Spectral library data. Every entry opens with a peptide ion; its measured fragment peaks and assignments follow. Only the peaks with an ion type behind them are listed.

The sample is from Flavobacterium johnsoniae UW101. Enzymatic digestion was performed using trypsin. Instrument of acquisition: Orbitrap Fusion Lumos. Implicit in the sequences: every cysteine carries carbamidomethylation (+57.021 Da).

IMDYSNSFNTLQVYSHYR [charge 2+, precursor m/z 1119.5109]
<peaks>
• MZ 175.1176 INT 30 y1
• MZ 217.1356 INT 31 a2
• MZ 329.1809 INT 21 internal NTL
• MZ 360.1572 INT 74 b3
• MZ 457.2271 INT 20 y3-18
• MZ 475.2416 INT 30 y3
• MZ 562.2695 INT 65 y4
• MZ 725.3337 INT 77 y5
• MZ 824.3984 INT 42 y6
• MZ 952.4565 INT 100 y7
• MZ 1065.5419 INT 40 y8
• MZ 1166.5856 INT 23 y9
• MZ 1167.5890 INT 23 y9 M+1
• MZ 1263.6118 INT 25 y10-17
• MZ 1280.6305 INT 64 y10
• MZ 1514.7181 INT 23 y12
• MZ 1628.7769 INT 22 y13
• MZ 1715.8047 INT 29 y14
</peaks>
Est. probability: 99%

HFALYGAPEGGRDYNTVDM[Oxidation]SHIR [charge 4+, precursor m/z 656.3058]
<peaks>
• MZ 175.1179 INT 45 y1
• MZ 199.1066 INT 15 internal PE-28
• MZ 219.1120 INT 14 internal FA
• MZ 221.0907 INT 14 internal YG
• MZ 227.1013 INT 14 internal PE
• MZ 257.1384 INT 59 a2
• MZ 285.1332 INT 100 b2
• MZ 288.2019 INT 21 y2
• MZ 338.1596 INT 50 b3-18
• MZ 356.1701 INT 40 b3
• MZ 387.6795 INT 12 y6(2+)
• MZ 425.2592 INT 11 y3
• MZ 441.2586 INT 16 a4
• MZ 469.2537 INT 70 b4
• MZ 512.2910 INT 34 y4
• MZ 595.3279 INT 61 y5-64
• MZ 621.6167 INT 12 y16(3+)
• MZ 621.9520 INT 20 y16(3+) M+1
• MZ 632.3161 INT 14 b5
• MZ 659.3260 INT 31 y5
• MZ 661.3396 INT 14 a6
• MZ 689.3368 INT 77 b6
• MZ 710.3544 INT 100 y6-64
• MZ 732.3784 INT 22 a7
• MZ 760.3734 INT 53 b7
• MZ 774.3526 INT 58 y6
• MZ 786.8754 INT 28 y14-64(2+)
• MZ 809.4198 INT 20 y7-64
• MZ 818.8729 INT 23 y14(2+)
• MZ 824.8741 INT 17 b15(2+)
• MZ 873.4185 INT 20 y7
• MZ 899.9220 INT 73 y16-64(2+)
• MZ 923.4086 INT 12 y16-17(2+)
• MZ 931.9204 INT 63 y16(2+)
• MZ 963.9492 INT 31 y18-64(2+)
• MZ 995.9515 INT 15 y18(2+)
• MZ 996.4496 INT 25 y18(2+) M+1
</peaks>
Est. probability: 99%

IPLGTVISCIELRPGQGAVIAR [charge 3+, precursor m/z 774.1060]
<peaks>
• MZ 175.1180 INT 10 y1
• MZ 183.1483 INT 40 a2
• MZ 211.1431 INT 27 b2
• MZ 240.1333 INT 5 internal GTV-18
• MZ 254.1490 INT 2 internal LGT-18
• MZ 258.1440 INT 2 internal GTV
• MZ 268.1642 INT 11 internal PLG
• MZ 272.1591 INT 2 internal LGT
• MZ 324.2270 INT 3 b3
• MZ 361.1515 INT 2 internal ISC
• MZ 369.2115 INT 9 internal PLGT
• MZ 371.2271 INT 3 internal LGTV
• MZ 381.2479 INT 3 b4
• MZ 464.2841 INT 2 b5-18
• MZ 468.2796 INT 6 internal PLGTV
• MZ 482.2951 INT 2 b5
• MZ 512.8005 INT 2 y10(2+)
• MZ 553.3675 INT 3 a6
• MZ 563.3514 INT 3 b6-18
• MZ 569.3432 INT 16 y11(2+)
• MZ 581.3619 INT 6 b6
• MZ 586.3616 INT 2 y6
• MZ 633.8627 INT 4 y12(2+)
• MZ 690.4060 INT 4 y13(2+)
• MZ 736.4113 INT 12 y21(3+)
• MZ 768.4341 INT 3 p-17(3+)
• MZ 770.4204 INT 10 y14(2+)
• MZ 805.4260 INT 2 y15-17(2+)
• MZ 813.9354 INT 44 y15(2+)
• MZ 861.4738 INT 2 y16-18(2+)
• MZ 861.9687 INT 2 y16-17(2+)
• MZ 868.4941 INT 23 y9
• MZ 870.4776 INT 52 y16(2+)
• MZ 920.0106 INT 31 y17(2+)
• MZ 962.0296 INT 3 y18-17(2+)
• MZ 970.5339 INT 20 y18(2+)
• MZ 990.0397 INT 8 y19-18(2+)
• MZ 990.5393 INT 12 y19-17(2+)
• MZ 999.0449 INT 100 y19(2+)
• MZ 1007.5660 INT 3 y10-17
• MZ 1046.5787 INT 5 y20-18(2+)
• MZ 1055.5854 INT 56 y20(2+)
• MZ 1104.1111 INT 15 y21(2+)
• MZ 1120.6510 INT 3 y11-17
• MZ 1249.6930 INT 5 y12-17
• MZ 1362.7706 INT 2 y13-17
• MZ 1522.8108 INT 2 y14-17
• MZ 1609.8292 INT 3 y15-17
• MZ 1610.8387 INT 5 y15-17 M+1
</peaks>
Est. probability: 99%